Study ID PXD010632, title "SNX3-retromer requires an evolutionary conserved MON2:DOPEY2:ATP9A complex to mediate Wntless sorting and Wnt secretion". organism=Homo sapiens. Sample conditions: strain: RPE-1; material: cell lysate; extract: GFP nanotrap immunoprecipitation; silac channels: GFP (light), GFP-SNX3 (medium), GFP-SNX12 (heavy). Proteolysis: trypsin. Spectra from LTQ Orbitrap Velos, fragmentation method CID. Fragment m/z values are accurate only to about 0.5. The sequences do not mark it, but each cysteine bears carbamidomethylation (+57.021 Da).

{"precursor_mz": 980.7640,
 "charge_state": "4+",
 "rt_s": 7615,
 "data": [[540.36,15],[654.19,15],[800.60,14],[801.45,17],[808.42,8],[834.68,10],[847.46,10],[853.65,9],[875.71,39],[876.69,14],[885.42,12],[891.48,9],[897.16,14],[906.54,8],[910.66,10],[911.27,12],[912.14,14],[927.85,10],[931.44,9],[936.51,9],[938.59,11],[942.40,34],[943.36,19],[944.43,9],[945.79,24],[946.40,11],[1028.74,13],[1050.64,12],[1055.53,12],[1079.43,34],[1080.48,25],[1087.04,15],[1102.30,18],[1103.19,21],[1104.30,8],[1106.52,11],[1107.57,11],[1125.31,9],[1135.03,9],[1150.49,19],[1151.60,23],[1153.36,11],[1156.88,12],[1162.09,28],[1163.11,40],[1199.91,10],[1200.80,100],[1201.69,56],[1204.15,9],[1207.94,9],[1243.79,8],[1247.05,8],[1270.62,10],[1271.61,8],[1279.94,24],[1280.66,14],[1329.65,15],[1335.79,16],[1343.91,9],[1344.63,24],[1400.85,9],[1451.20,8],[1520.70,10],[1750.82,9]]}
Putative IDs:
1. DAIK[Label:13C(6)15N(2)]PNLMQTLEGTPVFVHAGPFANIAHGNSSIIADR[Label:13C(6)15N(4)], confident, 99%
Modifications: a heavy SILAC label on K4 and a heavy SILAC label on R37 | Mass error: +2.5 ppm | Explained intensity: 46% | Bonds covered: 14 of 36 | Measured neutral mass: 3919.027 Da
Annotated peaks: 885.42 = y8, 942.40 = y9, 1079.43 = y10, 540.36 = y10++, 1150.49 = y11, 875.71 = y17++, 911.27 = y18++, 1200.80 = y23++, 834.68 = y24+++, 1279.94 = y25++, 853.65 = y25+++, 1400.85 = y27++, 1451.20 = y28++, 891.48 = b8, 1520.70 = b14, 1163.11 = b22++, 1329.65 = b25++, 1050.64 = b19++ or b30+++, 1207.94 = y34+++ or b35+++, 1344.63 = b12-H2O or y26++, 943.36 = y9 isotope, 1080.48 = y10 isotope